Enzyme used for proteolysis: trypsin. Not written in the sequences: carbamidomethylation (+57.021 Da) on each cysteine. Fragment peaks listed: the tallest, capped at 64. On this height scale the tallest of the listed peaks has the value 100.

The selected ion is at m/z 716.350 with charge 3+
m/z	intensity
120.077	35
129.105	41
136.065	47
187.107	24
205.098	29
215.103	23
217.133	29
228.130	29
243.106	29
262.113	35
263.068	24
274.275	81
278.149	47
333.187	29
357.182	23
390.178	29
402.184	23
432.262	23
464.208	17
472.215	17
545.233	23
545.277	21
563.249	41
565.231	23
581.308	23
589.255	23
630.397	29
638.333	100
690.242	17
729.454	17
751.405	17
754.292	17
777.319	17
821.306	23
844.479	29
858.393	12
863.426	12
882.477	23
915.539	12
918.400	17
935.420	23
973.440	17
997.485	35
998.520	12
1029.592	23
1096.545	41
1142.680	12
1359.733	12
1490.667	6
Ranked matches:
1. GANFGYDNLVVDMLGFGVMK (prob. 0.90)
Modified residues: none; Chemical formula: C97H147N23O28S2; Calculated mass: 2146.0227 Da; Backbone bonds with an ion: 9 of 19; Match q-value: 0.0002; Measured neutral mass: 2146.028 Da; Order not fixed by the main ion series: G1-N3, G5-V10, F16-V18, M19-K20
Peaks accounted for:
  278.149 y2+
  581.308 y5+
  638.333 y6+
  751.405 y7+
  882.477 y8+
  997.485 y9+
  1096.545 y10+
  243.106 b3+
  390.178 b4+
  821.306 b8-H2O+
  262.113 int. GFG